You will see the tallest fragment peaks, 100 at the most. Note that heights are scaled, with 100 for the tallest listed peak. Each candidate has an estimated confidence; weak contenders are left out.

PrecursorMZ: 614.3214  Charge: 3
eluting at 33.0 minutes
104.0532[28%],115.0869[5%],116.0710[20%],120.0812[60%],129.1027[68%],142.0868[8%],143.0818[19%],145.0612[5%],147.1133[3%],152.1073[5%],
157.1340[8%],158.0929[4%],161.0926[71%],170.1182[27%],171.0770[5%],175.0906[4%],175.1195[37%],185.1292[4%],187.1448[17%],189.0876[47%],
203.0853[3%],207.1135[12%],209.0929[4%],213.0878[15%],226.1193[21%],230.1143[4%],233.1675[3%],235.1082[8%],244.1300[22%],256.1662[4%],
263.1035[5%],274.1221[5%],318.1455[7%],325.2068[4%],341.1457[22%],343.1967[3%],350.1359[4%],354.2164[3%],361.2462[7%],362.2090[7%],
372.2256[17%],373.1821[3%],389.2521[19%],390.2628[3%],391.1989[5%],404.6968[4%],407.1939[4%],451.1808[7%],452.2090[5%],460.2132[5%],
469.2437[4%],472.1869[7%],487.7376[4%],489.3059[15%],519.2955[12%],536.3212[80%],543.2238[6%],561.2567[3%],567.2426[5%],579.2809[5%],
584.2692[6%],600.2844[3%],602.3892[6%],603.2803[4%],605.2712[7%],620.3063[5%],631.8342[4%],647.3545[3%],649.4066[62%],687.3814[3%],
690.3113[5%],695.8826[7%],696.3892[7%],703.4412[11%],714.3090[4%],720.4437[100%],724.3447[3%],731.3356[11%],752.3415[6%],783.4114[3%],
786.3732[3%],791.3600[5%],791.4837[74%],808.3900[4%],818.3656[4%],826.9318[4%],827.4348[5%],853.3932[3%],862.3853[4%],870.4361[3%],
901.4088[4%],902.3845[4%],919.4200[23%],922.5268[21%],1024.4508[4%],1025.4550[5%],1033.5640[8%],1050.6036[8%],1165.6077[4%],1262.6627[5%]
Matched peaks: 104.05 is imm. M, 115.09 is int. AA-CO, 120.08 is imm. F, 143.08 is int. AA, 157.13 is int. AL-CO, 158.09 is y1-NH3, 161.09 is a2, 171.08 is b2-H2O, 175.09 is int. MA-CO, 175.12 is y1, 185.13 is int. AL, 189.09 is b2, 203.09 is int. MA, 207.11 is int. SF-CO, 213.09 is int. PD, 235.11 is int. SF, 244.13 is int. DK, 256.17 is int. AAL, 263.10 is int. FD, 274.12 is int. MAA, 318.15 is b3-H2O, 325.21 is y4++, 341.15 is int. PDQ, 350.14 is int. SFD, 362.21 is int. FK[hydroxyisobutyryl], 372.23 is y2-NH3, 389.25 is y2, 391.20 is int. FDK, 451.18 is b4, 460.21 is b8++, 469.24 is int. KPDQ, 472.19 is int. PDQM, 519.30 is y3-NH3, 536.32 is y3, 543.22 is int. PDQMA, 561.26 is b10++, 579.28 is b5, 631.83 is y10++, 649.41 is y4, 695.88 is y11++, 696.39 is y11++ iso1, 720.44 is y5, 791.36 is b7, 791.48 is y6, 826.93 is y13++, 827.43 is y13++ iso1, 901.41 is b8-H2O, 919.42 is b8, 922.53 is y7, 1033.56 is y8-NH3, 1165.61 is y9, 1262.66 is y10
Likeliest peptide: TSFDKPDQMAALFK[hydroxyisobutyryl]R (0.90)
Modified residues: hydroxyisobutyrylation on K14
Molecular formula: C82H129N21O25S
Monoisotopic mass: 1839.9189 Da
Mass error: +12.7 ppm
Intensity explained: 72%
Backbone bonds with an ion: 12 of 14
Stretches of unproven order: T1-S2, F3-D4

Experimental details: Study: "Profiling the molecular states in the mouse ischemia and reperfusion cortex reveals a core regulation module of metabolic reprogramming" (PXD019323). Sample origin: Mus musculus. enzyme=trypsin. The instrument in this experiment was Q Exactive Plus; ions were fragmented by HCD.